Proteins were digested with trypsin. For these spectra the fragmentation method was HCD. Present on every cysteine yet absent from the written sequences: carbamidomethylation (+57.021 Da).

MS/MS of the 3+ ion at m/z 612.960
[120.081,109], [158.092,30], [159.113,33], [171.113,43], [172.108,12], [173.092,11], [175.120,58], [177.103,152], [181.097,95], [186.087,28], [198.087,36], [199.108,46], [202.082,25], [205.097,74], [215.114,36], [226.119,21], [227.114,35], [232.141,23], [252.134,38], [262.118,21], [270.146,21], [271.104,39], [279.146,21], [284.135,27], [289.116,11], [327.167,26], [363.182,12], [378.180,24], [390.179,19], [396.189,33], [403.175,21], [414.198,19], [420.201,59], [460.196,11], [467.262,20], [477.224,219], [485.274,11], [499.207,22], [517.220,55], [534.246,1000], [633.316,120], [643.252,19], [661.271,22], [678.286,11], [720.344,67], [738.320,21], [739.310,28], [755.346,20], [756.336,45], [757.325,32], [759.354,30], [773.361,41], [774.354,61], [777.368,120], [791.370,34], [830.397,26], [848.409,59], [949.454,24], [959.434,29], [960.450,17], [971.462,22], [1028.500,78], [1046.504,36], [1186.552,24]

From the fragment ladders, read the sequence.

Precursor m/z = 612.960, charge = 3+, neutral mass = 1835.858 Da.

Starting from water plus a proton (19.018), the y series reads from the C-terminus:
y1 175.120: +156.102 = R
y2 232.141: +57.021 = G
y3 363.182: +131.041 = M
y4 420.201: +57.019 = G
y5 477.224: +57.023 = G
y6 534.246: +57.022 = G
y7 633.316: +99.070 = V
y8 720.344: +87.028 = S
y9 777.368: +57.024 = G
y10 848.409: +71.041 = A
y11 949.454: +101.045 = T
y12 1046.504: +97.050 = P
The gap from the last y ion to the whole peptide (MH+) is 790.36, which corresponds to an unread stretch

Start at 1.007 (a proton) and follow the b series from the N-terminus:
b2 205.097: +204.090 = a gap consistent with F + G
b3 262.118: +57.021 = G
b4 390.179: +128.061 = Q
b? 678.286: +288.107 = a gap consistent with C(+57.02) + K, or C(+57.02) + Q
b? 791.370: +113.084 = L/I

Reading, N- to C-terminus: {204.090}GQ{288.107}LPTAGSVGGGMGR (unresolved stretches are given as masses). Mass does not tell L from I, so L stands for either.

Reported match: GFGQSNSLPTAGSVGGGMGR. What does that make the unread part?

The gap of 204.090 is GF, calculated 204.090.
The gap of 288.107 is SNS, calculated 288.107.
Total: 1835.858 Da calculated, 1835.858 Da from the precursor.

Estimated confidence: 99%
Identified fragments:
ion	m/z
immonium F	120.081
y1-NH3	158.092
int(PT-CO)	171.113
int(TA)	173.092
y1	175.120
a2	177.103
int(PT-H2O)	181.097
int(GQ)	186.087
int(PT)	199.108
int(SN)	202.082
b2	205.097
y2-NH3	215.114
y2	232.141
int(PTA-H2O)	252.134
b3	262.118
int(PTA)	270.146
int(SNS-H2O)	271.104
int(SNS)	289.116
int(PTAG)	327.167
y3	363.182
b4	390.179
y4-NH3	403.175
int(PTAGS)	414.198
y4	420.201
y5-NH3	460.196
y5	477.224
y6-NH3	517.220
y6	534.246
y7	633.316
b7	678.286
y8	720.344
y9-H2O	759.354
b8-H2O	773.361
y9	777.368
b8	791.370
y10-H2O	830.397
y10	848.409
y11	949.454
b10-H2O	971.462
y12-H2O	1028.500
y12	1046.504
b13-H2O	1186.552